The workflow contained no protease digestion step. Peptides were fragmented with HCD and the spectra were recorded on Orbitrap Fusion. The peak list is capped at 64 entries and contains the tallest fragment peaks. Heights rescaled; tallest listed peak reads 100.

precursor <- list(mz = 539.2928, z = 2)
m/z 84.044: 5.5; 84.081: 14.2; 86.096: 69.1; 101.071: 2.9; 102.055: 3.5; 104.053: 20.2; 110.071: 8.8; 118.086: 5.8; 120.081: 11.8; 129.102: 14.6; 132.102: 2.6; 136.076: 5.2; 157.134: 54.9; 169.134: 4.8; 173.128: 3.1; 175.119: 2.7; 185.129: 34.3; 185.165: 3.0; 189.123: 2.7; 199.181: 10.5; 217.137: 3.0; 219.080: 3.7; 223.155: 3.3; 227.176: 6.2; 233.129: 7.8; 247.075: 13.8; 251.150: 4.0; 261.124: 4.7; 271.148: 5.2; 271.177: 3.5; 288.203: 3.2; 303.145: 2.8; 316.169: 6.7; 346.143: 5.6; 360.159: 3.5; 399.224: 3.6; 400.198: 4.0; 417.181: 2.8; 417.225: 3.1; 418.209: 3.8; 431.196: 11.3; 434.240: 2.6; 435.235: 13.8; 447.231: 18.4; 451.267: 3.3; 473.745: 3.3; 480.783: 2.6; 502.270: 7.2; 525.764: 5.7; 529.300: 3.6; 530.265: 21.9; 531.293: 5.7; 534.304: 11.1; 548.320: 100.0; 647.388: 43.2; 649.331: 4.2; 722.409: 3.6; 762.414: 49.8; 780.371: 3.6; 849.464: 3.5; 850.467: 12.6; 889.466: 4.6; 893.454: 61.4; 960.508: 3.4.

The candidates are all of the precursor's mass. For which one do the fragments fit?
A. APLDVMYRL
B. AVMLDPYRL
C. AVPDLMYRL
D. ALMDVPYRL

Final answer: D, ALMDVPYRL. Ion matches (b and y): 4 for A, 6 for B, 4 for C and 13 for D.

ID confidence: 0.99
Assignments:
y4	548.32
L/I immonium	86.10
y7	893.45
a2	157.13
y6	762.41
y5	647.39
b2	185.13
b5	530.27
M immonium	104.05
y7++	447.23
int. MD	247.08
b4	431.20
int. PY-CO	233.13
a5	502.27
b3	316.17
y4-NH3	531.29
int. MDV	346.14
Y immonium	136.08
int. PY	261.12
int. MD-CO	219.08
y2-NH3	271.18
int. LMD	360.16
y3	451.27
b8++	473.75
y2	288.20
int. PYR	417.23
y1	132.10
y3-NH3	434.24